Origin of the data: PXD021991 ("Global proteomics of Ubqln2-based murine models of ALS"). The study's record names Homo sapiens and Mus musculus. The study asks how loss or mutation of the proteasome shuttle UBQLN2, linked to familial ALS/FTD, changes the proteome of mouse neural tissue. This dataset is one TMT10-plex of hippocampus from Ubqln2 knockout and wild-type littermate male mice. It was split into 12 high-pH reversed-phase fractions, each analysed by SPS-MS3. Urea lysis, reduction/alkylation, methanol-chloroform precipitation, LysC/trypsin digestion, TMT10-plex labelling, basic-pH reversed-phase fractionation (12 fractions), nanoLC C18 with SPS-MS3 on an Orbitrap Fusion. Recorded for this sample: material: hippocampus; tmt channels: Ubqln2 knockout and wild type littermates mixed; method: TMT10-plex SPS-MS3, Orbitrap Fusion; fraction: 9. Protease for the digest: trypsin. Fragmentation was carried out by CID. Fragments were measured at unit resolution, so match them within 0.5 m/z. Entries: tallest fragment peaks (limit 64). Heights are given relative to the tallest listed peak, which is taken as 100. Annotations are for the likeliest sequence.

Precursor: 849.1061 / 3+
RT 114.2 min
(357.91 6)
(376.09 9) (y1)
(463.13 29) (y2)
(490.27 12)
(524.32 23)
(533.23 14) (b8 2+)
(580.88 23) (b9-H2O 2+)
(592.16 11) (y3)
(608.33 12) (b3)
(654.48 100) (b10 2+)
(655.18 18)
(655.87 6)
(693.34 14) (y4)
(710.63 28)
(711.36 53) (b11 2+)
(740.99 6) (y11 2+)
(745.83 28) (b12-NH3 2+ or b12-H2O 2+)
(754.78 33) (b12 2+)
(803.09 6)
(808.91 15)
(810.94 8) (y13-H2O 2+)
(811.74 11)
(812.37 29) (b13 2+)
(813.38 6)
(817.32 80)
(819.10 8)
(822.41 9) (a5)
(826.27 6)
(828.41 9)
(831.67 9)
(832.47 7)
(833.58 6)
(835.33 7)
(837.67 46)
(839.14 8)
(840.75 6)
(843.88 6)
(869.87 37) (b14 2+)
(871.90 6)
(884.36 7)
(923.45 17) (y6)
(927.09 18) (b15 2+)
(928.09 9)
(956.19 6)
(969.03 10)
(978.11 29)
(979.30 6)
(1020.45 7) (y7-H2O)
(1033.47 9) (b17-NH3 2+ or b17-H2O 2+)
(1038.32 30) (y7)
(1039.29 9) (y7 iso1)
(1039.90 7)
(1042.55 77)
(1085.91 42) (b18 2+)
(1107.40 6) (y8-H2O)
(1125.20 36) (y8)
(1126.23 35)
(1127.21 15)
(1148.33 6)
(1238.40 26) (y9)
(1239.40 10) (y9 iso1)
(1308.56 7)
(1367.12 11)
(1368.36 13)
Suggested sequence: (tmt)-QLHLEGASLELSDDDTESK(tmt)
Assignment confidence: low, 50%
Alternatives: (tmt)-QLHIEGASLELSDDDTESK(tmt) (low, 50%)
Neutral mass: 2544.296 Da